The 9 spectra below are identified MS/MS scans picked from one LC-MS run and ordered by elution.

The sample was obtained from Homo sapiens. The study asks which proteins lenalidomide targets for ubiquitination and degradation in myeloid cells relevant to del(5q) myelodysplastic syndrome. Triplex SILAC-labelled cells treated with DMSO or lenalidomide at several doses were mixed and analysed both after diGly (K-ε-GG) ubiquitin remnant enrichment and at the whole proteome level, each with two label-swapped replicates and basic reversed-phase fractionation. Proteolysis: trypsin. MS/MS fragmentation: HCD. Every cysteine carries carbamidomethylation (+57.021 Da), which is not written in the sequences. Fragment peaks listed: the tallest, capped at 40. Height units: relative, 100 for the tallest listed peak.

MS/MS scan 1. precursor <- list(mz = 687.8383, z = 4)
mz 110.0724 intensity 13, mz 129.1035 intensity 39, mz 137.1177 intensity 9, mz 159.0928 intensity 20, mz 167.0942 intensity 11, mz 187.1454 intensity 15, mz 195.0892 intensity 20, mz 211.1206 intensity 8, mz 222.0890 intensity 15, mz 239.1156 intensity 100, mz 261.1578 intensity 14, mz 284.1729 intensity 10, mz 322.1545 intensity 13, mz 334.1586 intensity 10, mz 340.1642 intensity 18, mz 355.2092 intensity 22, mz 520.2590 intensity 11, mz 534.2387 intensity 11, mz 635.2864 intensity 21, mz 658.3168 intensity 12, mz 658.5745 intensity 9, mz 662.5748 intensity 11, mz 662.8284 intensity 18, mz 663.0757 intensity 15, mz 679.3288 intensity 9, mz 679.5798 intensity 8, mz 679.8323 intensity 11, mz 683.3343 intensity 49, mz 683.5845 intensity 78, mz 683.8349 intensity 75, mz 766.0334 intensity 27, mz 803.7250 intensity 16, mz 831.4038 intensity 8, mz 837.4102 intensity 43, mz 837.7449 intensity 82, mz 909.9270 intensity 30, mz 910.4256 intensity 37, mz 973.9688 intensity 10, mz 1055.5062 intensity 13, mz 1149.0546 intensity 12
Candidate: THTIWYKPVREDEESNKDCVGGK (good)
Calculated mass: 2747.2973 Da; Mass error: +9.7 ppm; Cleavages seen: 11 of 22; Protein: E3 ubiquitin-protein ligase TRIP12 (TRIP12, Q14669)
Explained peaks:
110.0724 → Imm-H
129.1035 → y1-H2O
159.0928 → Imm-W
211.1206 → a2
239.1156 → b2
261.1578 → y3
322.1545 → y9 3+
340.1642 → b3
520.2590 → y5
635.2864 → y6
662.5748 → y22 4+
662.8284 → y22 4+ M+1
663.0757 → y22 4+ M+2
683.3343 → parent-H2O 4+
683.5845 → parent-NH3 4+
683.8349 → parent-NH3 4+ M+1
766.0334 → y19 3+
803.7250 → y20 3+
837.4102 → y21 3+
837.7449 → y21 3+ M+1
909.9270 → y16 2+
910.4256 → y16 2+ M+1
973.9688 → y17 2+
1055.5062 → y18 2+

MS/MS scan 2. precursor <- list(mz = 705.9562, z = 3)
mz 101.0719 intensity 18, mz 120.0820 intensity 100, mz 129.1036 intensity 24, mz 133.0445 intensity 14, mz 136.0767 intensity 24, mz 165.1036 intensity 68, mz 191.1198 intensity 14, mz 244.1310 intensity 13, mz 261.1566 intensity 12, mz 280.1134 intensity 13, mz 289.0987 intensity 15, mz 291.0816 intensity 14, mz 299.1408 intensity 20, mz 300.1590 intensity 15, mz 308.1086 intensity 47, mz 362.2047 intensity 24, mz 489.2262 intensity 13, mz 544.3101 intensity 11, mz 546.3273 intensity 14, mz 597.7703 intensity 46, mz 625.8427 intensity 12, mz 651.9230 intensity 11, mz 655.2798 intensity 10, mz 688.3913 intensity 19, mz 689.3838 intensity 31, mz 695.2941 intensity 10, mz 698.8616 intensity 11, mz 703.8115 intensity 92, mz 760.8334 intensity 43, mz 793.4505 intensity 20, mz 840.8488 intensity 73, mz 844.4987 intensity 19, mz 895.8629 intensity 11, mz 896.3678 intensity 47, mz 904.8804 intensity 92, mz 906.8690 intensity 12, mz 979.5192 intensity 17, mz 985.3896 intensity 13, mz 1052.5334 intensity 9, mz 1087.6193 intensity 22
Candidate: FCQCNPDCQNRFPGCR (good)
Calculated mass: 2114.8292 Da; Mass error: +8.3 ppm; Cleavages seen: 7 of 15; Protein: Histone-lysine N-methyltransferase EZH1 (EZH1, Q92800)
Explained peaks:
101.0719 → Imm-Q
120.0820 → Imm-F
133.0445 → Imm-C(cam)
280.1134 → a2
289.0987 → int(CQ)
308.1086 → b2
489.2262 → y4
597.7703 → y9 2+
655.2798 → y10 2+
695.2941 → y11-NH3 2+
703.8115 → y11 2+
760.8334 → y12 2+
840.8488 → y13 2+
896.3678 → y14-NH3 2+
904.8804 → y14 2+

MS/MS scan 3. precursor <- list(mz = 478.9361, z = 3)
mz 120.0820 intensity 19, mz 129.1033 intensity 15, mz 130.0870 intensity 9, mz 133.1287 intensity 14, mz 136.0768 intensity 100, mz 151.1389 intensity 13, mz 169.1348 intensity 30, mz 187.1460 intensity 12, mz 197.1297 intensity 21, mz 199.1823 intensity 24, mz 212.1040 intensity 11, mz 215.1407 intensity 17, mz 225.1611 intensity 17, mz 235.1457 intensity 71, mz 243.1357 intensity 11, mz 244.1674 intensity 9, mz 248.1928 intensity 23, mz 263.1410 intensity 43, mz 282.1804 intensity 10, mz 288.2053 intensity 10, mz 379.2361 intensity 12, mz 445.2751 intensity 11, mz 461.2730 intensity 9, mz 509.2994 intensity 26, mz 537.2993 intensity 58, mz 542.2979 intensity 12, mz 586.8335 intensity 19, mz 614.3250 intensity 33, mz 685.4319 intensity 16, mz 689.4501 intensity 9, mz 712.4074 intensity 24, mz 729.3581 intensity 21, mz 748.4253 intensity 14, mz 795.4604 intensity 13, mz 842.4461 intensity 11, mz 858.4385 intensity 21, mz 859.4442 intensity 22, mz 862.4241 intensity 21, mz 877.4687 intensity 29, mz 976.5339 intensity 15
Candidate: YVVPVESSLGKEK (firm)
Calculated mass: 1433.7766 Da; Mass error: +6.9 ppm; Cleavages seen: 6 of 12; Protein: Apoptotic protease-activating factor 1 (APAF1, O14727)
Explained peaks:
129.1033 → y1-H2O
130.0870 → y1-NH3
136.0768 → Imm-Y
169.1348 → int(VP-CO)
197.1297 → int(VP)
235.1457 → a2
263.1410 → b2
461.2730 → y4
537.2993 → y10 2+
586.8335 → y11 2+
748.4253 → y7
877.4687 → y8
976.5339 → y9

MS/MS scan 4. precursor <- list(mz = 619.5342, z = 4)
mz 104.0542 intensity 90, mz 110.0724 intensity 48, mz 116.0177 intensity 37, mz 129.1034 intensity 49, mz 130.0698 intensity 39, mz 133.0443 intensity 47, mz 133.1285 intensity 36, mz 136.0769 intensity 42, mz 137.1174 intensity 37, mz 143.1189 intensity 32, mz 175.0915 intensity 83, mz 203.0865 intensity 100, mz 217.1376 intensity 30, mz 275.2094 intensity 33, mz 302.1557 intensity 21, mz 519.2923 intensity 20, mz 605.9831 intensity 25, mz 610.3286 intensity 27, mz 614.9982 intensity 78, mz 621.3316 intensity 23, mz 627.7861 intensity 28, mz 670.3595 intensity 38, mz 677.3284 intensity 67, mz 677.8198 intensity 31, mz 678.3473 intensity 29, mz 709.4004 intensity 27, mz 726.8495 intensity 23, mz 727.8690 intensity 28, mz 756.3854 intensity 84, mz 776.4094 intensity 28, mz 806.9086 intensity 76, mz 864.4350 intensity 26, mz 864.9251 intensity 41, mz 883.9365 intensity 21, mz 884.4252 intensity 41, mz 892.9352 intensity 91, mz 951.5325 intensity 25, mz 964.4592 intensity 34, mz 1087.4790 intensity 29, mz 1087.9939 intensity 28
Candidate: MAVDGGCGDTGDWEGRWNHVKK (good)
Calculated mass: 2474.0856 Da; Mass error: +8.9 ppm; Cleavages seen: 8 of 21; Protein: NEDD8-activating enzyme E1 catalytic subunit (UBA3, Q8TBC4)
Explained peaks:
104.0542 → Imm-M
110.0724 → Imm-H
129.1034 → y1-H2O
133.0443 → Imm-C(cam)
175.0915 → a2
203.0865 → b2
275.2094 → y2
302.1557 → b3
670.3595 → y10 2+
727.8690 → y11 2+
756.3854 → y12 2+
806.9086 → y13 2+
883.9365 → y15-H2O 2+
884.4252 → y15-NH3 2+
892.9352 → y15 2+
1087.4790 → y19 2+

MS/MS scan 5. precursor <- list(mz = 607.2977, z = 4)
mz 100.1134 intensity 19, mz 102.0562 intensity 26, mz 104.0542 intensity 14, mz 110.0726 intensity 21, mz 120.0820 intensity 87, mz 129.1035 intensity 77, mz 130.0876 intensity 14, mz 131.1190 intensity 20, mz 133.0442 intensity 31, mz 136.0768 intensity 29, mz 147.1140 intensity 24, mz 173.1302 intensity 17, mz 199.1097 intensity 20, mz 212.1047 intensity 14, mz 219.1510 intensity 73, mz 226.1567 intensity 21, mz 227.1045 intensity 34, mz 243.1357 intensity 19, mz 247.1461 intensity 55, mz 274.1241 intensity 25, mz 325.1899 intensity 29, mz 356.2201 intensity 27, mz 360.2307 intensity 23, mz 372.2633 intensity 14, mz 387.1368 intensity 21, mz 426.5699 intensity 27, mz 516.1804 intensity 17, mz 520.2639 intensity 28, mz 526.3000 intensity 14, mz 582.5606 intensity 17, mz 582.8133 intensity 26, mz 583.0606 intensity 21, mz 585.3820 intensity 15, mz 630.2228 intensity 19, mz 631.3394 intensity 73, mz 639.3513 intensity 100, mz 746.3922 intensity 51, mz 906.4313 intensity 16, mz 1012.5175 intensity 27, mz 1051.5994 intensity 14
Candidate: FVLCPECENPETDLHVNPKK (good)
Calculated mass: 2425.1406 Da; Mass error: +8.7 ppm; Cleavages seen: 8 of 19; Protein: Eukaryotic translation initiation factor 5 (EIF5, P55010)
Explained peaks:
102.0562 → Imm-E
110.0726 → Imm-H
120.0820 → Imm-F
129.1035 → y1-H2O
130.0876 → y1-NH3
133.0442 → Imm-C(cam)
147.1140 → y1
199.1097 → int(PE-CO)
212.1047 → int(NP)
219.1510 → a2
226.1567 → int(PK)
227.1045 → int(PE)
247.1461 → b2
274.1241 → int(LC)
360.2307 → b3
372.2633 → y3
387.1368 → int(CPE)
426.5699 → y11 3+
516.1804 → int(PECE)
520.2639 → b4
526.3000 → y9 2+
585.3820 → y5
630.2228 → int(PECEN)
639.3513 → y11 2+
1051.5994 → y9

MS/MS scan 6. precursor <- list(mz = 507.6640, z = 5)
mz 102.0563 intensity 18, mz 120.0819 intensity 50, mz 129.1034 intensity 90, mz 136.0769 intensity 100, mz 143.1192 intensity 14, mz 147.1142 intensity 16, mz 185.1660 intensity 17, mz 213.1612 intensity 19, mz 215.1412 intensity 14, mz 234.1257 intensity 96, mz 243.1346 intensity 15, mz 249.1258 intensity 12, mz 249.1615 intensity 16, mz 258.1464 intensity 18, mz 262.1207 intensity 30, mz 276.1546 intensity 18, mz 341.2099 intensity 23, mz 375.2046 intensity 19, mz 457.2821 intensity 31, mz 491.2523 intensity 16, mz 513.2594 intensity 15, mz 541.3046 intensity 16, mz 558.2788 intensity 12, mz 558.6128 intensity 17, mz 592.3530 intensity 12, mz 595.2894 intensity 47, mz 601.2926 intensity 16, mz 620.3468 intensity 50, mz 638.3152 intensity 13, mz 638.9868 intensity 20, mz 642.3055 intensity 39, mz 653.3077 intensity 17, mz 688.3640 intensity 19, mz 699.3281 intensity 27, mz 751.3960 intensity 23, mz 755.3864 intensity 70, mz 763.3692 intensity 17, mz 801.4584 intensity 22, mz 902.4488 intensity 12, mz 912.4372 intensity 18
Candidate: SKGIAYIEFKTEADAEKTFEEK (good)
Calculated mass: 2533.2588 Da; Mass error: +9.8 ppm; Cleavages seen: 10 of 21; Protein: Nucleolin (NCL, P19338)
Explained peaks:
102.0563 → Imm-E
120.0819 → Imm-F
129.1034 → y1-H2O
136.0769 → Imm-Y
147.1142 → y1
258.1464 → y2-H2O
276.1546 → y2
457.2821 → b5
491.2523 → y8 2+
558.2788 → y14 3+
558.6128 → y14 3+ M+1
592.3530 → a6
601.2926 → y15 3+
620.3468 → b6
638.9868 → y16 3+
653.3077 → y5
699.3281 → y12 2+
763.3692 → y13 2+

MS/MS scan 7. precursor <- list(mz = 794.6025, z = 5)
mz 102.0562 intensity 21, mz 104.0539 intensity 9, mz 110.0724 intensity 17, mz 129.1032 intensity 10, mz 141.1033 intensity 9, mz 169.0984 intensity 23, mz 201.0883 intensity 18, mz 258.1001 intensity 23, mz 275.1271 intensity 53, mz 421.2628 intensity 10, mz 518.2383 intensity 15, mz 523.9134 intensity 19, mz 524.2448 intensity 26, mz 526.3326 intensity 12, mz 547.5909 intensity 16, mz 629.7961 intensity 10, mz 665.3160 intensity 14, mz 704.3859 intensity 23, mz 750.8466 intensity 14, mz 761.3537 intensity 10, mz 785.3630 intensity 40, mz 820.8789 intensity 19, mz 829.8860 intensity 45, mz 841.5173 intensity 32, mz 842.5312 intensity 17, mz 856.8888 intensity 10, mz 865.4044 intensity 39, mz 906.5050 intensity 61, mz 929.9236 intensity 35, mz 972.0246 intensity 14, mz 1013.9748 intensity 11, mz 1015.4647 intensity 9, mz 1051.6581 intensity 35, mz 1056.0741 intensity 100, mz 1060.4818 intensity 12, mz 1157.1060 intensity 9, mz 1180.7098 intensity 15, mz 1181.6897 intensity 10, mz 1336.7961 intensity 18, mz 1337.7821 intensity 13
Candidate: HHPSNKEEEGLANGSAAEPAMPNTYGVEPLPQEVLKK (good)
Calculated mass: 3967.9374 Da; Mass error: +9.7 ppm; Cleavages seen: 13 of 36; Protein: DNA replication licensing factor MCM2 (MCM2, P49736)
Explained peaks:
102.0562 → Imm-E
104.0539 → Imm-M
110.0724 → Imm-H
129.1032 → y1-H2O
141.1033 → int(PA-CO)
169.0984 → int(PA)
201.0883 → int(AE)
275.1271 → b2
421.2628 → y7 2+
526.3326 → y9 2+
629.7961 → b11 2+
665.3160 → b12 2+
704.3859 → y19 3+
750.8466 → b14 2+
785.3630 → b15-H2O 2+
820.8789 → b16-H2O 2+
829.8860 → b16 2+
841.5173 → y7
856.8888 → b17-NH3 2+
865.4044 → b17 2+
906.5050 → y16 2+
929.9236 → b18 2+
972.0246 → y17 2+
1013.9748 → b20 2+
1051.6581 → y9
1056.0741 → y19 2+
1180.7098 → y10
1336.7961 → y12

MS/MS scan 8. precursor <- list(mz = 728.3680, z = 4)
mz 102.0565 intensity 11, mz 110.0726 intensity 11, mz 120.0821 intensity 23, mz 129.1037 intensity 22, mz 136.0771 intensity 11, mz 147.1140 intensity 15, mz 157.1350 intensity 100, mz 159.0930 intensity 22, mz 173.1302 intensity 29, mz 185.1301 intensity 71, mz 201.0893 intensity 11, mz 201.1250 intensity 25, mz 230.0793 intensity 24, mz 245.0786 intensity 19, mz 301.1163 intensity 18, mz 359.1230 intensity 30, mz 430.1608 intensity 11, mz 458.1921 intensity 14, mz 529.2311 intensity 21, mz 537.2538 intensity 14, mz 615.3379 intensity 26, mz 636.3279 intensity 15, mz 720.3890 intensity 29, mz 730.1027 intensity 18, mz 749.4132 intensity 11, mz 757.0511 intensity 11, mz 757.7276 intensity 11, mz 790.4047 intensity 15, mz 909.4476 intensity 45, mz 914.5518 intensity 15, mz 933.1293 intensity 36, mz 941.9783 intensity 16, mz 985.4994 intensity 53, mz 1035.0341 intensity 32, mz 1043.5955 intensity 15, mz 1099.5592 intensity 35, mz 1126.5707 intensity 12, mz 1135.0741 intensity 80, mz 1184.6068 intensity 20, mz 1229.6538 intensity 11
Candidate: IAGGDEVAEVSFEKETQENKLVCMVK (good)
Calculated mass: 2909.4151 Da; Mass error: +9.6 ppm; Cleavages seen: 12 of 25; Protein: Kinesin-like protein KIF13B (KIF13B, Q9NQT8)
Explained peaks:
102.0565 → Imm-E
120.0821 → Imm-F
129.1037 → y1-H2O
147.1140 → y1
157.1350 → a2
185.1301 → b2
201.0893 → int(AE)
230.0793 → int(GGD)
245.0786 → int(DE)
301.1163 → int(AGGD)
359.1230 → int(GGDE)
537.2538 → y4
636.3279 → y5
749.4132 → y6
757.0511 → y19 3+
909.4476 → y24 3+
933.1293 → y25 3+
941.9783 → y15 2+
985.4994 → y16 2+
1035.0341 → y17 2+
1099.5592 → y18 2+
1126.5707 → y19-NH3 2+
1135.0741 → y19 2+
1184.6068 → y20 2+

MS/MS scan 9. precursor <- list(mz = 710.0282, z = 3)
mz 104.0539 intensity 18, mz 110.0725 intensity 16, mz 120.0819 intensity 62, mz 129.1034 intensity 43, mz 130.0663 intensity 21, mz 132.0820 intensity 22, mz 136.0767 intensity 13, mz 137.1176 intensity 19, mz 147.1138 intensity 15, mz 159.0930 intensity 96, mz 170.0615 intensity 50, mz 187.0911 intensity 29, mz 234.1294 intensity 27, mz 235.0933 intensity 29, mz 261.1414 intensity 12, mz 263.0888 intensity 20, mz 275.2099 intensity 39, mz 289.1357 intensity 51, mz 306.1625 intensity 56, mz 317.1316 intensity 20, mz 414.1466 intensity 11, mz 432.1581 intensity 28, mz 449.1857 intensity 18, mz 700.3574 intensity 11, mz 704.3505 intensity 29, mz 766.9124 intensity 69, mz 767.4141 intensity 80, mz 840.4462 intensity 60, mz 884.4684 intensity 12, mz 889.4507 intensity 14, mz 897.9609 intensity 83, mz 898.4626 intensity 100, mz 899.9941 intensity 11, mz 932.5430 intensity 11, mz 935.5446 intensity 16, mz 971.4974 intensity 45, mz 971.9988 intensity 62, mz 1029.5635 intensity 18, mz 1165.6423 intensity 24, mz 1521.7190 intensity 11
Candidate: WFDFPFTREEALQADKK (good)
Calculated mass: 2127.0425 Da; Mass error: +9.5 ppm; Cleavages seen: 6 of 16; Protein: E3 ubiquitin-protein ligase UBR4 (UBR4, Q5T4S7)
Explained peaks:
120.0819 → Imm-F
129.1034 → y1-H2O
147.1138 → y1
159.0930 → Imm-W
275.2099 → y2
306.1625 → a2
449.1857 → b3
704.3505 → parent-NH3 3+
766.9124 → y13 2+
767.4141 → y13 2+ M+1
840.4462 → y14 2+
889.4507 → y15-NH3 2+
897.9609 → y15 2+
898.4626 → y15 2+ M+1
971.4974 → y16 2+
971.9988 → y16 2+ M+1
1521.7190 → b12-H2O